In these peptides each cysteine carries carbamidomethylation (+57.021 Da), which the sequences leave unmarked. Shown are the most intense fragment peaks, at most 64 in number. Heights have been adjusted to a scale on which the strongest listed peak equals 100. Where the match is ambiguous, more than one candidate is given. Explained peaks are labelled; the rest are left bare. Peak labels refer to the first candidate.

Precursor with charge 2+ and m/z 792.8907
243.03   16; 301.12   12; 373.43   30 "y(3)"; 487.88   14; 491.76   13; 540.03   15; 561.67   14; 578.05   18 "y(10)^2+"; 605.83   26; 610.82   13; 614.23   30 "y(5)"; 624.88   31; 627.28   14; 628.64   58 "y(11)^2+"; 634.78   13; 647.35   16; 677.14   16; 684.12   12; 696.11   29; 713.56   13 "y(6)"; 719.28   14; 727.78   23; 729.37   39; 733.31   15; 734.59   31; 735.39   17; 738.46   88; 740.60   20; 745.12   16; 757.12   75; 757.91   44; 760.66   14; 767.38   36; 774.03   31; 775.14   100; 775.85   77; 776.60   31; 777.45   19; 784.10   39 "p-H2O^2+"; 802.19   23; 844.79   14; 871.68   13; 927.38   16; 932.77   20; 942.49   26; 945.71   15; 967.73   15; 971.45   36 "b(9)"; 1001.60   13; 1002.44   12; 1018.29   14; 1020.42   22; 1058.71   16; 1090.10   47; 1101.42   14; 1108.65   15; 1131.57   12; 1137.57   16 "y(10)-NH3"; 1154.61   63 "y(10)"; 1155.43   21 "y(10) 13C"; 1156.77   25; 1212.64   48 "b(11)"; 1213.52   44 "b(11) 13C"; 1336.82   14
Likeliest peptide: DVDTPTENVQLPEK
Conf.: 98%
Monoisotopic mass: 1583.7679 Da; Share of listed intensity explained: 24%; Bond coverage: 5 of 13; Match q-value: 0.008; Source protein: Uncharacterized protein (KP509_34G055000, A0A8T2QK62); Residues: 4604-4617; Protein's organism: Ceratopteris richardii; Precursor neutral mass: 1583.767 Da; Stretches of unproven order: D1-D3, P5-N8, Q10-L11, P12-K14

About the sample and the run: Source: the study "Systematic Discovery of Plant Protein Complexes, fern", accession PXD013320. Origin (species): Ceratopteris richardii. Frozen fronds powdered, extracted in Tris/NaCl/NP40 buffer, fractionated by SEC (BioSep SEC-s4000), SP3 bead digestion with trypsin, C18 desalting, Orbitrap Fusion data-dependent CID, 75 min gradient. Experimental condition: run type: fraction series; material: frond extract; extract: native extract, size exclusion chromatography. Proteins were digested with trypsin. Instrument: Orbitrap Fusion. Low-resolution MS/MS; allow 0.5 m/z on fragment masses.